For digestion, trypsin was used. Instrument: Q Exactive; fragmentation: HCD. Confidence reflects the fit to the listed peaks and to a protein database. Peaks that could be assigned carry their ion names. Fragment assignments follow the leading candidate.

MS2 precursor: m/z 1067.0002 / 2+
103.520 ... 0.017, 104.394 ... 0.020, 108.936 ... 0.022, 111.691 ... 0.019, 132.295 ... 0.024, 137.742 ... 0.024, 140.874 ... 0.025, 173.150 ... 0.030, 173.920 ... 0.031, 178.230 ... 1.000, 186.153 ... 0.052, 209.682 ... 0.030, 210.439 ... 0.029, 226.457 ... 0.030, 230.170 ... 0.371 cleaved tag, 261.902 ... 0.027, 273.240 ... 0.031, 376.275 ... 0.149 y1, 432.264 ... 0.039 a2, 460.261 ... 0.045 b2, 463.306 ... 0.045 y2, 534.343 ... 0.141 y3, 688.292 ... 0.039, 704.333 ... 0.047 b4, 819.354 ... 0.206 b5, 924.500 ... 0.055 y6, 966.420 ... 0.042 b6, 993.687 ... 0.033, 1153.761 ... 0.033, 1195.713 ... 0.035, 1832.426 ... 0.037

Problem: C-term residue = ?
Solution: K, that is, lysine.

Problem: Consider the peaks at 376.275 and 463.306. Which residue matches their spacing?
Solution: The interval measures 87.031 and matches serine (S), residue mass 87.032.

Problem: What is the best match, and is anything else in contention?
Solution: [+229.1629]-TEEDDFQDFQDASK[+229.1629]
How sure: 99%

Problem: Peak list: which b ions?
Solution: b2, b4, b5 and b6.

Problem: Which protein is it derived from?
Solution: Synergin gamma (Synrg, Q9JKC9), residues 551 to 564.

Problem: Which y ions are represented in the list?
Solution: y1, y2, y3 and y6.